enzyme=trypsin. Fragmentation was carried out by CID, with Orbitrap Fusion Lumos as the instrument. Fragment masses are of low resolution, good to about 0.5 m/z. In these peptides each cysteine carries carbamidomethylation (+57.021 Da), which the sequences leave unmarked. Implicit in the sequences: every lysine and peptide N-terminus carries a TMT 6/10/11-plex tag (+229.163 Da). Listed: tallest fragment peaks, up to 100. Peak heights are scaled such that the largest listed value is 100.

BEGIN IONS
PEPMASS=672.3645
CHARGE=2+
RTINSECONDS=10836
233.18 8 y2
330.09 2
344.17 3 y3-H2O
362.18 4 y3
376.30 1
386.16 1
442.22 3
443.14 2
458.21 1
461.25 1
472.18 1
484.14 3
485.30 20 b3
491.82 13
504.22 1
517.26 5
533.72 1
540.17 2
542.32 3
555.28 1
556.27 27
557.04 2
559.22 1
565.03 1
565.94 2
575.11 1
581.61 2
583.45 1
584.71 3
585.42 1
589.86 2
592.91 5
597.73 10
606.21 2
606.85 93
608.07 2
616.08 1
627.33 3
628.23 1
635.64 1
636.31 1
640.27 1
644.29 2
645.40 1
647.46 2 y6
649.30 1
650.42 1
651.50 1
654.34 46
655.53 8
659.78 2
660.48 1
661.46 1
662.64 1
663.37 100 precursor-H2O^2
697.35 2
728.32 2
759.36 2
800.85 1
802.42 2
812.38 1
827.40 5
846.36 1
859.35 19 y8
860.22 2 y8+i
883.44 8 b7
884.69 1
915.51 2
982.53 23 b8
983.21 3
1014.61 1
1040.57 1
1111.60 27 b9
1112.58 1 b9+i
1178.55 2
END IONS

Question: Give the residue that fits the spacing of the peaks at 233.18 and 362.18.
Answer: Observed 129.00, residue mass 129.04, matched to glutamate (E).

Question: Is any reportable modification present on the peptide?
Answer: No modification to report.

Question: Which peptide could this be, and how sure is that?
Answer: GVVPDDAVETL
Estimated confidence: 99%

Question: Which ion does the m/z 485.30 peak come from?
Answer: The signal at m/z 485.30 corresponds to b3, namely the first 3 residues (GVV), charge 1+.